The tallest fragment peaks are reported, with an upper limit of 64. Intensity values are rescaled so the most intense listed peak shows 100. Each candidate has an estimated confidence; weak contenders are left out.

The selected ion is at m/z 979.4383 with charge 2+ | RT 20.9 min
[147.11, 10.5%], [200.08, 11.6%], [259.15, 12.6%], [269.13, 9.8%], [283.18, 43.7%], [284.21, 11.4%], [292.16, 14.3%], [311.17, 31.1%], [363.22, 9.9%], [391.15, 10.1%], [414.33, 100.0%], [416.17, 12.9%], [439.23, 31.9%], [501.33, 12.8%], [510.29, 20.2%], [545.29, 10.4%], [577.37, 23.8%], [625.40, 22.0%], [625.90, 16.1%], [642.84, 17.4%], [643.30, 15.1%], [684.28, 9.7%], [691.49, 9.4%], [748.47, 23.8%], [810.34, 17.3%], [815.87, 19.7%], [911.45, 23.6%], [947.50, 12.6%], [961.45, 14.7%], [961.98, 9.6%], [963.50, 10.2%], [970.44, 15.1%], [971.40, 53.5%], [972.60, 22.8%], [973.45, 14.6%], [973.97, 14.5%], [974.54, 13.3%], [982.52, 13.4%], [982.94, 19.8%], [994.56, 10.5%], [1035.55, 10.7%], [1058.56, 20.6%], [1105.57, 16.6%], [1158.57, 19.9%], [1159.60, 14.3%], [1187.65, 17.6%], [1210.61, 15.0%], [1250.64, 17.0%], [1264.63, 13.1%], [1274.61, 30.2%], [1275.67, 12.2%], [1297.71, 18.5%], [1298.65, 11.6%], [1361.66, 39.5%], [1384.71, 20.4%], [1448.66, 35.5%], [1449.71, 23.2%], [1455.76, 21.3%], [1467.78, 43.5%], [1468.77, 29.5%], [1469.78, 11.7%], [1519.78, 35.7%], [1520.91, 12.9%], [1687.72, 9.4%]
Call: FYQASSSEM(ox)YGNYPGIK (confidence 0.99)
Modified residues: oxidation on M9; Mass error: +2.9 ppm; Bonds covered: 13 of 16; Taxon: Nitrosopumilus maritimus
Interpreted peaks:
y4	414.33
precursor-NH3++	971.40
a2	283.18
y12	1361.66
y14	1519.78
y13	1448.66
b3	439.23
b2	311.17
y11	1274.61
y7	748.47
y5	577.37
y8	911.45
y13 iso1	1449.71
y9	1058.56
b4	510.29
y10	1187.65
precursor-H2O++	970.44
b10	1210.61
y14 iso1	1520.91
y11 iso1	1275.67
y1	147.11
b6	684.28
y6	691.49

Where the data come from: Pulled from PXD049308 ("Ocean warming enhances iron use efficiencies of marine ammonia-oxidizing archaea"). Species: Nitrosopumilus maritimus SCM1. Sample details: strain: SCM1; material: whole cells; medium: trace metal clean medium with 1 mM ammonia. The proteins had been digested by trypsin. The experiment used Orbitrap Fusion as its mass spectrometer. Low-resolution MS/MS; allow 0.5 m/z on fragment masses.